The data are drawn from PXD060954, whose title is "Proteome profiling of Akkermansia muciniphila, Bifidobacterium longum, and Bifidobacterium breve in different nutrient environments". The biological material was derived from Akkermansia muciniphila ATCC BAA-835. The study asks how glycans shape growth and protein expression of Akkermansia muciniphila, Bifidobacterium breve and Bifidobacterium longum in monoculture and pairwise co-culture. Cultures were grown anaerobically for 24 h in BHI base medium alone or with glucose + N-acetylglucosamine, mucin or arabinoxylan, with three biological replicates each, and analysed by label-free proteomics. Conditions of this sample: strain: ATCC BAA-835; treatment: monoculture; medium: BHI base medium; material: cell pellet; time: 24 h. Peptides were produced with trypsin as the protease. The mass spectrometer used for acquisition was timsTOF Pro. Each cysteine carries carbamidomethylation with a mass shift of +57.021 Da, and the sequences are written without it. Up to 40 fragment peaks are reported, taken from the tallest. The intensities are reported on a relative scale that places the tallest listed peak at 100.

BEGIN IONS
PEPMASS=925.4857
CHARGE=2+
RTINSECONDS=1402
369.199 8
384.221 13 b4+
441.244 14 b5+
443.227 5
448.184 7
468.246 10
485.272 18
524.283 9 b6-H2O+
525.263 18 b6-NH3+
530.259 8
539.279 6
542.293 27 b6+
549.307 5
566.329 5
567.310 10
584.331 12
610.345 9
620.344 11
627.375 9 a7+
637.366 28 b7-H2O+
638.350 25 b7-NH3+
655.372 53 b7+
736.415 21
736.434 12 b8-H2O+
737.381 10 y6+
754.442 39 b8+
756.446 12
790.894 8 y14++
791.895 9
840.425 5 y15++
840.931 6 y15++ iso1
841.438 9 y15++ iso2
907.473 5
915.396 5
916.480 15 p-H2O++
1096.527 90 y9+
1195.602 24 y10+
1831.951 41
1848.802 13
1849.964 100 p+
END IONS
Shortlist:
- AVVNGTIVPDFSLDQFK (firm)
Mods: none
Elemental formula: C85H132N20O26
Monoisotopic mass: 1848.9622 Da
Mass error: -2.9 ppm
Matched intensity: 70%
Residues whose order the peaks leave open: A1-V2, P9-F11, S12-K17